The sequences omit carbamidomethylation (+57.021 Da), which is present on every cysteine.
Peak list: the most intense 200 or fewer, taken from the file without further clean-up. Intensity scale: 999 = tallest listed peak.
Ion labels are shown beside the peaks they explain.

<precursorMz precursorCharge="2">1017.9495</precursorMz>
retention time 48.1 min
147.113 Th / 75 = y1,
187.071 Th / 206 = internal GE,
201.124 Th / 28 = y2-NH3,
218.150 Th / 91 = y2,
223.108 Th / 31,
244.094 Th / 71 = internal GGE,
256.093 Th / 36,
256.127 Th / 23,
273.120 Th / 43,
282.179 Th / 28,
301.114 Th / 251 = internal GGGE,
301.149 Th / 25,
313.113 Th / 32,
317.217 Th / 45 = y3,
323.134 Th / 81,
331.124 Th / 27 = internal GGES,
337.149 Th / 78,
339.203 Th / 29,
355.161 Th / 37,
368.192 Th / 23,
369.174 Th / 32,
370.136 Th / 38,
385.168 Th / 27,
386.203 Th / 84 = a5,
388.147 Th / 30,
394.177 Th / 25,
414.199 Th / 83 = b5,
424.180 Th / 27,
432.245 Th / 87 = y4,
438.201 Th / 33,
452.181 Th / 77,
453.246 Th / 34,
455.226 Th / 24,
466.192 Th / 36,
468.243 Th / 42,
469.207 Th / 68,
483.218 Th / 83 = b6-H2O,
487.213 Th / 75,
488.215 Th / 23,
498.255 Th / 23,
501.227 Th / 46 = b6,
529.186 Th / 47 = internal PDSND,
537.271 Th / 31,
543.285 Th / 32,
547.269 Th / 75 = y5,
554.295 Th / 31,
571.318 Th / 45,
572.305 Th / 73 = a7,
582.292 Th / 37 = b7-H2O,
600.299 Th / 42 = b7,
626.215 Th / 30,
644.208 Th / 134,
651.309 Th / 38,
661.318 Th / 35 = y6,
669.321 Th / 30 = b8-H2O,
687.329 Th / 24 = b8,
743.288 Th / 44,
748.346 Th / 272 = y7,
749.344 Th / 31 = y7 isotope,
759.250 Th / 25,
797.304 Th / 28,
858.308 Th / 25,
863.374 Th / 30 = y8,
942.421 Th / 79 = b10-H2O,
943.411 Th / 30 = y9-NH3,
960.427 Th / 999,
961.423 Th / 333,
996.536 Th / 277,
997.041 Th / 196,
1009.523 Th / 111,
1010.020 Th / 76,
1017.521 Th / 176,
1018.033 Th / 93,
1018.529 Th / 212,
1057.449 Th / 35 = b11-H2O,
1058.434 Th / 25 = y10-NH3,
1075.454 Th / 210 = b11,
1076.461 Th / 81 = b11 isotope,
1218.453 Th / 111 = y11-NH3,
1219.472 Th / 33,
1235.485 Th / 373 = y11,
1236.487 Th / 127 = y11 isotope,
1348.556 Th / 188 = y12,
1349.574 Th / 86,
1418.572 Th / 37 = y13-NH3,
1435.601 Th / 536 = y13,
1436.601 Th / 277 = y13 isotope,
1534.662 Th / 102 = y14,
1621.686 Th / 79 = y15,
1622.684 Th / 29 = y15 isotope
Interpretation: IGGGESVSLCDPDSNDDVAK
Confidence in the match: almost certain
Modifications: only the fixed ones | Calculated mass: 2033.8848 Da | Matched intensity: 50% | Protein match: Staphylococcal nuclease domain-containing protein 1 (DPMN_051193, A0A9D4CJC2) | Location: 828-847 | Protein's organism: Dreissena polymorpha | Precursor neutral mass: 2033.884 Da

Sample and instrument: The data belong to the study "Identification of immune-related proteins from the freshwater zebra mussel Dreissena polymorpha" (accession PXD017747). This one is from Dreissena polymorpha. Proteins were proteolysed with trypsin. The mass spectrometer was Q Exactive HF.